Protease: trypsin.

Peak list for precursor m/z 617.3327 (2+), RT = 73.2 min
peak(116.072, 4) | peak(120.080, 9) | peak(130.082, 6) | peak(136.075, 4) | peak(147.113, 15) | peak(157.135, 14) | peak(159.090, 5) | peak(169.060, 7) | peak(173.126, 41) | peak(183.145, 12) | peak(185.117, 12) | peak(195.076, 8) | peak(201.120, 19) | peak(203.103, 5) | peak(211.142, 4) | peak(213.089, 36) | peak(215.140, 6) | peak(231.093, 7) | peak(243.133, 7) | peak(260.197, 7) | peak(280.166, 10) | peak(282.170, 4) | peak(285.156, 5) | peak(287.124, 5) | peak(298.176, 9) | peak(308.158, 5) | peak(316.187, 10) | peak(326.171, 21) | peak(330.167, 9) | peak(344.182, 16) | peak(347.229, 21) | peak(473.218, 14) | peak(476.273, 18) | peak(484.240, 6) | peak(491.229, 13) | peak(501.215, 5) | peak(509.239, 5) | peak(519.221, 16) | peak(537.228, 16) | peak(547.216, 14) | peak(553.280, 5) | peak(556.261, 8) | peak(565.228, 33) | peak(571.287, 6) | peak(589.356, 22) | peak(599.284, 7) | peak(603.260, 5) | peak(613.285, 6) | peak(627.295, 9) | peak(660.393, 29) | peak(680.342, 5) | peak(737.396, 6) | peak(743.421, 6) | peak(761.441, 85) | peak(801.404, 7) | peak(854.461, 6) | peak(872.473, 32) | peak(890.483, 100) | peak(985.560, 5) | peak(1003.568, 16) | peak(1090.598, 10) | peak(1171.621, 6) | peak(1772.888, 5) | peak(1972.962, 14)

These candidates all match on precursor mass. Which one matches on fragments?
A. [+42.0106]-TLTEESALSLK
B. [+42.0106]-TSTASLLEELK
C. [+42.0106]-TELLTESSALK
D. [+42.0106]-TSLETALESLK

Selected: D, [+42.0106]-TSLETALESLK. Looking at matched b and y ions, we get 4 for A, 6 for B, 3 for C and 11 for D.

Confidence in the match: 0.99
Assigned peaks: 147.113 (y1), 260.197 (y2), 347.229 (y3), 476.273 (y4), 589.356 (y5), 660.393 (y6), 761.441 (y7), 890.483 (y8), 1003.568 (y9), 1090.598 (y10), 344.182 (b3), 872.473 (y8-H2O), 985.560 (y9-H2O), 213.089 (b2-H2O), 326.171 (b3-H2O), 556.261 (b5-H2O), 627.295 (b6-H2O), 116.072 (a1), 203.103 (a2), 316.187 (a3), 215.140 (int(LE-CO)), 243.133 (int(LE)), 330.167 (int(SLE))